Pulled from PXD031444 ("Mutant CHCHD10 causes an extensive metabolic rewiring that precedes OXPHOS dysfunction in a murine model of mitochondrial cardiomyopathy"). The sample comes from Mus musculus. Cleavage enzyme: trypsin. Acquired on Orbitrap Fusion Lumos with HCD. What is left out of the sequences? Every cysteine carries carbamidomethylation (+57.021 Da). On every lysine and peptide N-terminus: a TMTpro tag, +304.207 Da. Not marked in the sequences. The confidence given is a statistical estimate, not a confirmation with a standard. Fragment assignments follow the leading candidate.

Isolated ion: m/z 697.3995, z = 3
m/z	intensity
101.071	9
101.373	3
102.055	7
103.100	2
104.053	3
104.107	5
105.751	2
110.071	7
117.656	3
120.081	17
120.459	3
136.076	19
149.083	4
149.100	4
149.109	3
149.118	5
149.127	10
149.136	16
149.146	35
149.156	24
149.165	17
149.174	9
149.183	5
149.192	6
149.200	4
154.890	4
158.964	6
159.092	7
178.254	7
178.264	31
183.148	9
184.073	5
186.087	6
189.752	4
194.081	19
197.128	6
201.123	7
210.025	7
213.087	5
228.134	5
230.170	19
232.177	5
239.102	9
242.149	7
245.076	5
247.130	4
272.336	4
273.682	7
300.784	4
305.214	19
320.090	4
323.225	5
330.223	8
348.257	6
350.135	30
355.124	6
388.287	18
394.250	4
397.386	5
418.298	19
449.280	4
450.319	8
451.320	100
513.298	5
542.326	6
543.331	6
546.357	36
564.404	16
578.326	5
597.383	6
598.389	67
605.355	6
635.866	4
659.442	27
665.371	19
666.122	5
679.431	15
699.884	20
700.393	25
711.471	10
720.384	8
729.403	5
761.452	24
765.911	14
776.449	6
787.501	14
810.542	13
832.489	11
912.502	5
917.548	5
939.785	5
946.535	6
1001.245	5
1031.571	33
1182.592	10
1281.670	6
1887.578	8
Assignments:
- 451.320: y_1
- 598.389: y_2
- 761.452: y_3
- 832.489: y_4
- 946.535: y_5
- 418.298: b_1
- 546.357: b_2
- 659.442: b_3
- 787.501: b_4
- 1031.571: b_6
- 101.071: immonium Q
- 102.055: immonium E
- 120.081: immonium F
- 136.076: immonium Y
- 305.214: tag ion
Peptide: IQLQEDINAYFK [99%]
Modified residues: only the fixed ones
Precursor error: +3.0 ppm
Matched intensity: 37%
Backbone bonds with an ion: 10 of 11
Protein: Utrophin (Utrn, E9Q6R7)